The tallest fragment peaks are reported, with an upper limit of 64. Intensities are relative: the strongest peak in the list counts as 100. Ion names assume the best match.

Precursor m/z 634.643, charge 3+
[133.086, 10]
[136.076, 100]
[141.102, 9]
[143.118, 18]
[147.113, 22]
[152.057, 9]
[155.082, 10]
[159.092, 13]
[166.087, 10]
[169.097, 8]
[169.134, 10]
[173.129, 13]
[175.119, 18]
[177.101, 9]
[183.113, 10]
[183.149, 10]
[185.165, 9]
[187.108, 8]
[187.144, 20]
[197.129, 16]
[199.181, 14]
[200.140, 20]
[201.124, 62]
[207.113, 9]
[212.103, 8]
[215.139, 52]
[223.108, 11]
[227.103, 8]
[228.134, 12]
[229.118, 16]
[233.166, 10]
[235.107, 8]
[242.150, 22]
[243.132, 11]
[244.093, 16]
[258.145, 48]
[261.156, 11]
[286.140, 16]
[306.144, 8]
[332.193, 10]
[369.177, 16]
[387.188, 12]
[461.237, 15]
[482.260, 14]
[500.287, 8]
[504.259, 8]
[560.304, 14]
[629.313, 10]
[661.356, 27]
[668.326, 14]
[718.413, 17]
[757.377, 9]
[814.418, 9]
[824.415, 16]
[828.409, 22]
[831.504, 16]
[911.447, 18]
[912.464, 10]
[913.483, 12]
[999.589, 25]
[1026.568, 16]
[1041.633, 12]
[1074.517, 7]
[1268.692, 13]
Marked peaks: {"136.076": "imm(Y)", "147.113": "y1", "187.144": "LT-CO internal", "197.129": "LT-H2O internal", "200.140": "y2-H2O", "201.124": "y2-NH3", "207.113": "AY-CO internal", "215.139": "LT internal", "229.118": "VE internal", "235.107": "AY internal", "244.093": "EN internal", "258.145": "a2", "286.140": "b2", "332.193": "y3", "369.177": "b3-H2O", "387.188": "b3", "461.237": "y4", "482.260": "b4-H2O", "560.304": "y5", "629.313": "b5", "661.356": "y6", "757.377": "b6", "824.415": "y7", "828.409": "b7", "911.447": "y8", "1074.517": "y9"}
Peptide: (cam)-DLTLEQAYSYTVENAK
Est. probability: 0.70
Measured neutral mass: 1900.907 Da

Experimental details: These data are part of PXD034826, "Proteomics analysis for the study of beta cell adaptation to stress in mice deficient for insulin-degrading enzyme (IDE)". The sample comes from Mus musculus. Recorded for this sample: strain: NOD; material: pancreatic islets. Protease used: trypsin. Run on timsTOF. Multiply charged fragments may be listed at their singly charged m/z, since the data were charge-deconvoluted.